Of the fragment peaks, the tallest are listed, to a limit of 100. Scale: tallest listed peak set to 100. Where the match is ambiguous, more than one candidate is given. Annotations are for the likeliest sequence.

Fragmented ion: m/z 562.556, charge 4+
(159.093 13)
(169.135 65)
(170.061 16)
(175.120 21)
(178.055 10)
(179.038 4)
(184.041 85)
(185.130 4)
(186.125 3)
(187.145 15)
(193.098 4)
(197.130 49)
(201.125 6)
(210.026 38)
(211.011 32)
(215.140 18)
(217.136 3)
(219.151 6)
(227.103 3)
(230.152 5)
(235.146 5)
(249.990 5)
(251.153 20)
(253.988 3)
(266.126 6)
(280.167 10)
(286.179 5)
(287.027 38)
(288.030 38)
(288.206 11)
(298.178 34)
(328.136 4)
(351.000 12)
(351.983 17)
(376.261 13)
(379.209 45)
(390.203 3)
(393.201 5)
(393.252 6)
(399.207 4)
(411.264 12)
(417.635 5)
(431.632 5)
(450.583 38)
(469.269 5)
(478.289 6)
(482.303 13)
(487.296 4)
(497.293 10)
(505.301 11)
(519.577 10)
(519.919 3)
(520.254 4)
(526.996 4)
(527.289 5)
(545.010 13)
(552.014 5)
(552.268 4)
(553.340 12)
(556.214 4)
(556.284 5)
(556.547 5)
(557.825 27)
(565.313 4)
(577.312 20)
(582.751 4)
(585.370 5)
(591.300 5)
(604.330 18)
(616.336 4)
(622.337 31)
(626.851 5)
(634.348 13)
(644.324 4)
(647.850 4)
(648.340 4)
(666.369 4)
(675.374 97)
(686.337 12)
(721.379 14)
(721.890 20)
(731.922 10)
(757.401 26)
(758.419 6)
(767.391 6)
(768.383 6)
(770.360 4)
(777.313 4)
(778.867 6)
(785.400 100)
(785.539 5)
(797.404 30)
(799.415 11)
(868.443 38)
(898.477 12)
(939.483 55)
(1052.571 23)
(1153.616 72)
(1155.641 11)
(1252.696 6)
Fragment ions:
b7 785.400
y12++ 675.374
y10 1153.616
int. PV-CO 169.135
y8 939.483
int. PV 197.130
b3 379.209
y12+++ 450.583
y7 868.443
int. PVT 298.178
b6 622.337
y6 797.404
a7 757.401
y9 1052.571
b2 251.153
y10++ 577.312
int. TL 215.140
b6-H2O 604.330
int. TL-CO 187.145
int. PVTLA 482.303
y3 376.261
y5 634.348
int. LPVT 411.264
int. PVTLAA 553.340
b8 898.477
y4 505.301
y13++ 731.922
int. PVT-H2O 280.167
int. VT 201.125
b4 478.289
int. HQ 266.126
y11 1252.696
b7-NH3 768.383
b7-H2O 767.391
int. TLA 286.179
int. TK 230.152
y11++ 626.851
b7++ 393.201
y18+++ 666.369
int. LA 185.130
y5-H2O 616.336
y4-H2O 487.296
b5 565.313
y6++ 399.207
y6-H2O++ 390.203
Call: LHQVSGYLPVTLAAYEETKK [0.90]; or LHQVSGYLPVTIAAYEETKK [0.10]
I/L variants: identical fragment masses.
Formula: C103H163N25O31 | Bonds covered: 16 of 19 | Observed mass: 2246.195 Da

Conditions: Enzyme: trypsin. Mass spectrometer: Q Exactive.